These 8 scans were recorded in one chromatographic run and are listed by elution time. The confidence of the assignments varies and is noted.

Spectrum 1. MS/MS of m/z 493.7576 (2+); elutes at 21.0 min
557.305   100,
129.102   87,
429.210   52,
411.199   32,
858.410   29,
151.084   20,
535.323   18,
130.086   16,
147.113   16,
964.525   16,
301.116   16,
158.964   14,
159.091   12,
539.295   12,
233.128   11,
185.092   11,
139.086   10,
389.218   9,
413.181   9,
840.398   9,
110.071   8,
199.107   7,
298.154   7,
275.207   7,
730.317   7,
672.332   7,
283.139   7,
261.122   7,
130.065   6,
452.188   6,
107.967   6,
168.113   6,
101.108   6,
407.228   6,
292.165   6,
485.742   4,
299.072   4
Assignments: 147.11 (y(1) +K), 275.21 (y(2) +K), 535.32 (y(4) +PY), 672.33 (y(5) +D(na)), 858.41 (y(6) +W), 452.19 (b(3) +KWD(na)), 840.40 (b(6) +PYK), 129.10 (y(1)-H2O), 130.09 (y(1)-NH3), 298.15 (b(2)-NH3), 101.11 (a(1)), 389.22 (internal-PYK), 159.09 (imm W)
Candidate peptides:
- KWDPYKK, carrying a sodium ion in place of a proton (+21.982 Da) at an undetermined site (fairly confident)

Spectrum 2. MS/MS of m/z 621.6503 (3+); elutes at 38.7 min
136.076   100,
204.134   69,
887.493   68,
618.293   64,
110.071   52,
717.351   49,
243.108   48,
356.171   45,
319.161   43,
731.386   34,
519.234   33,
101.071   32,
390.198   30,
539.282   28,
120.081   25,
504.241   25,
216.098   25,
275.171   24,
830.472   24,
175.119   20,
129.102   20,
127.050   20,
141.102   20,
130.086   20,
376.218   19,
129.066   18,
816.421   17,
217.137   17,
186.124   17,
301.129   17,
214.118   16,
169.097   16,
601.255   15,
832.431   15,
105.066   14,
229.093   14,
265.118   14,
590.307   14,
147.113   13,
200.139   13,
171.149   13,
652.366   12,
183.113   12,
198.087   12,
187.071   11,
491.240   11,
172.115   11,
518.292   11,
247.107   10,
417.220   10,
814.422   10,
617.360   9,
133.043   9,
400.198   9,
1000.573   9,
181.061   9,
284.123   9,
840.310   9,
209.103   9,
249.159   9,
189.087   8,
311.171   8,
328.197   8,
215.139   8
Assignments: 147.11 (y(1) +K), 319.16 (y(2) +D(cam)), 390.20 (y(3) +A), 504.24 (y(4) +N), 717.35 (y(6) +VN), 816.42 (y(7) +V), 356.17 (b(3) +FAH), 519.23 (b(4) +Y), 731.39 (b(6) +VI), 832.43 (b(7) +T), 129.10 (y(1)-H2O), 130.09 (y(1)-NH3), 601.26 (y(5)-NH3), 301.13 (y(5)-NH3(2+)), 400.20 (y(7)-NH3(2+)), 814.42 (b(7)-H2O), 491.24 (a(4)), 186.12 (internal-VN-CO), 189.09 (internal-TS), 198.09 (internal-SQ-H2O), 209.10 (internal-AH), 214.12 (internal-VN), 215.14 (internal-IT), 216.10 (internal-SQ), 229.09 (internal-NN), 101.07 (imm Q), 110.07 (imm H), 120.08 (imm F), 136.08 (imm Y)
Candidate peptides:
- FAHYVITSQVVNNAD(cam)K (leaning)

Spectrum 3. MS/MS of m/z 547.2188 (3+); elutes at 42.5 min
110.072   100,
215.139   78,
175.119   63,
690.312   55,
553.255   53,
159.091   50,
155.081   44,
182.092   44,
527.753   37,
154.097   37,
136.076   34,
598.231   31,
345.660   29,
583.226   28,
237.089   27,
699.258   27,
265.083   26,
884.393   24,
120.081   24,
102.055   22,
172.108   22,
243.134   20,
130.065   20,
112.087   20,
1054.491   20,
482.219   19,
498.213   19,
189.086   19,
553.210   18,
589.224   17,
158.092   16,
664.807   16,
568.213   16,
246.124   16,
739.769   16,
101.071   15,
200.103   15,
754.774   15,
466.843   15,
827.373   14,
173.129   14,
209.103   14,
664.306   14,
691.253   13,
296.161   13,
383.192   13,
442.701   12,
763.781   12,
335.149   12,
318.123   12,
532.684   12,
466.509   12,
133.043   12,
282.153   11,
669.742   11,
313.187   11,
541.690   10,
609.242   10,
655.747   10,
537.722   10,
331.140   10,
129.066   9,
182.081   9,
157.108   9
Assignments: 175.12 (y(1) +R), 335.15 (y(2) +C(cam)), 498.21 (y(3) +Y), 541.69 (y(8)(2+)), 598.23 (y(9)(2+) +I), 655.75 (y(10)(2+) +D), 699.26 (y(11)(2+) +S), 466.51 (y(11)(3+)), 763.78 (y(12)(2+) +E), 243.13 (b(2) +LE), 157.11 (y(1)-H2O), 158.09 (y(1)-NH3), 318.12 (y(2)-NH3), 532.68 (y(8)-H2O(2+)), 589.22 (y(9)-H2O(2+)), 754.77 (y(12)-H2O(2+)), 827.37 (b(8)-NH3), 215.14 (a(2)), 101.07 (imm Q), 102.06 (imm E), 112.09 (imm R-NH3), 133.04 (imm C(cam)), 136.08 (imm Y), 466.84 (y(11)(3+) 13C)
Candidate peptides:
- LESDISAQMEYC(cam)R with a calcium ion in place of two protons (+37.947 Da) (unlocalised) (fairly confident)

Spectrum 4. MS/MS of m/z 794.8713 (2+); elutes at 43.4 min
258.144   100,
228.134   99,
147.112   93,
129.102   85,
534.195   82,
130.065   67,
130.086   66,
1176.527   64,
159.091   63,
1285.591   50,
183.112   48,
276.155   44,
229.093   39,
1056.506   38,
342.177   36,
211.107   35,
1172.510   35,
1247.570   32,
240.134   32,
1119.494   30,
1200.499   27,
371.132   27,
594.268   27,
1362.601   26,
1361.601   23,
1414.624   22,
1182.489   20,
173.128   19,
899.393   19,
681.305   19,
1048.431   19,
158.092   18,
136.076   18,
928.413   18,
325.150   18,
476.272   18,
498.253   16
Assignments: no assignments
Candidate peptides: unidentified

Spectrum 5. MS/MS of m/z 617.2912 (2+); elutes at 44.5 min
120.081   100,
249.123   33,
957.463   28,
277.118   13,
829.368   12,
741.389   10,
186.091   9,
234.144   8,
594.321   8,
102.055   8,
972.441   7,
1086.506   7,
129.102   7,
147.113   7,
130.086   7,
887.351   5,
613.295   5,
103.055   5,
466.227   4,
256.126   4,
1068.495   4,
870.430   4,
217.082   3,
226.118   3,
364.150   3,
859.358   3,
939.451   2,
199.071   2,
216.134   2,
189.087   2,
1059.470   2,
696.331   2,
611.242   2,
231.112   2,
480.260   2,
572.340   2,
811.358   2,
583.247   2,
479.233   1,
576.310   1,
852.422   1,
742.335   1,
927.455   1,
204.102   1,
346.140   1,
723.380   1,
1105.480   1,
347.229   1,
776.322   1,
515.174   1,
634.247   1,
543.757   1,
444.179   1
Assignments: 147.11 (y(1) +K), 234.14 (y(2) +S), 347.23 (y(3) +I), 572.34 (y(5) +PQ), 870.43 (y(7) +E(na)F), 957.46 (y(8) +S), 479.23 (y(8)(2+)), 1086.51 (y(9) +E), 543.76 (y(9)(2+)), 277.12 (b(2) +FE), 364.15 (b(3) +S), 515.17 (b(4) +E(na)), 887.35 (b(7) +FPQ), 129.10 (y(1)-H2O), 130.09 (y(1)-NH3), 216.13 (y(2)-H2O), 852.42 (y(7)-H2O), 939.45 (y(8)-H2O), 1068.50 (y(9)-H2O), 346.14 (b(3)-H2O), 249.12 (a(2)), 859.36 (a(7)), 189.09 (internal-ES-CO), 199.07 (internal-ES-H2O), 217.08 (internal-ES), 226.12 (internal-PQ), 102.06 (imm E), 120.08 (imm F)
Candidate peptides:
- FESEFPQISK + a sodium ion in place of a proton (+21.982 Da) (site open) (fairly confident)

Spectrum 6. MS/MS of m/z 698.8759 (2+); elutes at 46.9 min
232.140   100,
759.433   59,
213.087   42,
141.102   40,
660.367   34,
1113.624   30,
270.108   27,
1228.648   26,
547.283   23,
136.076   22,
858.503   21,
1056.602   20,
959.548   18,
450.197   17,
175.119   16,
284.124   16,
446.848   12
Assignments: 175.12 (y(1) +R), 232.14 (y(2) +G), 547.28 (y(5) +TVD), 660.37 (y(6) +L), 759.43 (y(7) +V), 858.50 (y(8) +V), 959.55 (y(9) +T), 1056.60 (y(10) +P), 1113.62 (y(11) +G), 1228.65 (y(12) +D), 284.12 (b(3) +APD), 141.10 (a(2)), 213.09 (internal-PD), 270.11 (internal-PDG)
Candidate peptides:
- APDGPTVVLTVDGR (confident)

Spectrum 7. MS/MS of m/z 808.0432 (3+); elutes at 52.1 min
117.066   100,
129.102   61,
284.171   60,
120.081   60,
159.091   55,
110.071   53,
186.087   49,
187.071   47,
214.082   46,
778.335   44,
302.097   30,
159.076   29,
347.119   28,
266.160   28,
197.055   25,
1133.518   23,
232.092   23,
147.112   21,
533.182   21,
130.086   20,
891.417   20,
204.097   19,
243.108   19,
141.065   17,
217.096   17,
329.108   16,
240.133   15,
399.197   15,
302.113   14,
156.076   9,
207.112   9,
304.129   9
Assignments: 147.11 (y(1) +K), 284.17 (y(2) +H), 399.20 (y(3) +D), 778.34 (y(6) +SYE), 891.42 (y(7) +I), 1133.52 (y(9) +NQ), 232.09 (b(2) +(cam)-SS), 347.12 (b(3) +D), 533.18 (b(5) +AD), 129.10 (y(1)-H2O), 130.09 (y(1)-NH3), 266.16 (y(2)-H2O), 214.08 (b(2)-H2O), 329.11 (b(3)-H2O), 117.07 (a(1)), 204.10 (a(2)), 159.08 (internal-DA-CO), 187.07 (internal-DA), 243.11 (internal-NQ), 302.10 (internal-DAD), 302.11 (internal-DW), 110.07 (imm H), 159.09 (imm W)
Candidate peptides:
- (cam)-SSDADWVTEKLNQISYEDHK (tentative)

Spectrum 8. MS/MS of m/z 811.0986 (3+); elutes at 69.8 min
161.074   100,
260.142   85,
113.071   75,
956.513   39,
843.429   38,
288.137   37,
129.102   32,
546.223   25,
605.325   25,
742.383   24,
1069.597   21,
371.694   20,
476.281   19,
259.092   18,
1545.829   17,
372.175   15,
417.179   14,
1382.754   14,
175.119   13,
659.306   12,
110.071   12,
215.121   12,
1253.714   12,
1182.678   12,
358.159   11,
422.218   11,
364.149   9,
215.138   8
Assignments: 175.12 (y(1) +R), 476.28 (y(4) +TSI), 605.33 (y(5) +E), 742.38 (y(6) +H), 371.69 (y(6)(2+)), 843.43 (y(7) +T), 422.22 (y(7)(2+)), 956.51 (y(8) +L), 1069.60 (y(9) +L), 1182.68 (y(10) +L), 1253.71 (y(11) +A), 1382.75 (y(12) +E), 1545.83 (y(13) +Y), 288.14 (b(2) +(cam)-MV), 417.18 (b(3) +E), 546.22 (b(4) +E), 659.31 (b(5) +I), 161.07 (a(1)), 260.14 (a(2)), 215.14 (internal-LT), 259.09 (internal-EE), 358.16 (internal-VEE), 364.15 (internal-YEA), 372.18 (internal-EEI), 110.07 (imm H)
Candidate peptides:
- (cam)-MVEEIVKYEALLLTHETSIR (leaning)

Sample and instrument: Taxonomy: Mus musculus. Sample conditions: strain: CD1; material: plasma; extract: heparin-bound fraction; health: normal pancreas. The digest was prepared with trypsin. MS instrument: Q Exactive.